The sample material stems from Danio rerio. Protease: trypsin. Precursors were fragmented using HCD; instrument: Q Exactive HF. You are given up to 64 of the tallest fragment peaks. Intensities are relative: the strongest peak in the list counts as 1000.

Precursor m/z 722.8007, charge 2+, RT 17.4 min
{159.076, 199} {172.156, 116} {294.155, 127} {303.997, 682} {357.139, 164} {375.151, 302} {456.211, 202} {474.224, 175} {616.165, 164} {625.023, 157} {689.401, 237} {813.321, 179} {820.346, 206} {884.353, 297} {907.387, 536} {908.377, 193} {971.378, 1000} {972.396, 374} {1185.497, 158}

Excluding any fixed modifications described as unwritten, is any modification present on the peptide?
Yes; oxidation on M9 and oxidation on M12.

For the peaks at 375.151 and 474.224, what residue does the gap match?
The interval measures 99.073 and matches valine (V), residue mass 99.068.

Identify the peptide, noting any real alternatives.
GTTDVSADM[Oxidation]QEM[Oxidation]K
Confidence: very strong

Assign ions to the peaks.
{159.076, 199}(b2) {172.156, 116}(?) {294.155, 127}(y2) {303.997, 682}(?) {357.139, 164}(b4-H2O) {375.151, 302}(b4) {456.211, 202}(b5-H2O) {474.224, 175}(b5) {616.165, 164}(?) {625.023, 157}(?) {689.401, 237}(?) {813.321, 179}(y6) {820.346, 206}(?) {884.353, 297}(y7) {907.387, 536}(y8-CH4SO) {908.377, 193}(?) {971.378, 1000}(y8) {972.396, 374}(?) {1185.497, 158}(y10)

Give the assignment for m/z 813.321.
For m/z 813.321, the assignment is y6: the last 6 residues (DMQEMK), charge 1+.